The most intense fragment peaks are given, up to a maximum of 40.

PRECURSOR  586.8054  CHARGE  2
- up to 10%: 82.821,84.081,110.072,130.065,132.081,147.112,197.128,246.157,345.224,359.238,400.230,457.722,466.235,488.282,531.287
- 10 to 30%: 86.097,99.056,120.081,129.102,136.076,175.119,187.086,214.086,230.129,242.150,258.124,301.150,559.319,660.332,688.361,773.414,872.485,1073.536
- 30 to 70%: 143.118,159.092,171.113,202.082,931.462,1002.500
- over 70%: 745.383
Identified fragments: 175.119 -> y1 +R, 246.157 -> y2 +A, 359.238 -> y3 +I, 488.282 -> y4 +E, 559.319 -> y5 +A, 688.361 -> y6 +E, 745.383 -> y7 +G, 931.462 -> y8 +W, 466.235 -> y8^2+, 1002.500 -> y9 +A, 1073.536 -> y10 +A, 171.113 -> b2 +VA, 242.150 -> b3 +A, 457.722 -> y8-NH3^2+, 143.118 -> a2, 230.129 -> internal-AW-CO, 258.124 -> internal-AW, 86.097 -> imm L/I, 159.092 -> imm W
Proposed peptide: VAAWGEAEIAR (99%)
Chemical formula: C52H81N15O16
Mass error: -2.0 ppm
Matched intensity: 69%
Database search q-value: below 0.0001
Observed mass: 1171.596 Da
Stretches of unproven order: none
Likely also present: SNVVIEADLGR (2+), giving 202.082 -> b2, 301.150 -> b3, 345.224 -> y3, 531.287 -> y5, 660.332 -> y6, 773.414 -> y7, 872.485 -> y8

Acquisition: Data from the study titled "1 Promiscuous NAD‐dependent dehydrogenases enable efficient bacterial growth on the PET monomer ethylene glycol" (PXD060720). Taxon: Paracoccus denitrificans SD1. The study asks which enzymes let Paracoccus denitrificans grow on the PET monomer ethylene glycol. Label-free whole-cell proteomics compared cells grown on ethylene glycol with cells grown on glyoxylate, and also profiled laboratory-evolved strains grown on ethylene glycol. Experimental condition: material: cells. Digested with trypsin. MS/MS on Orbitrap Exploris 480, fragmentation by HCD.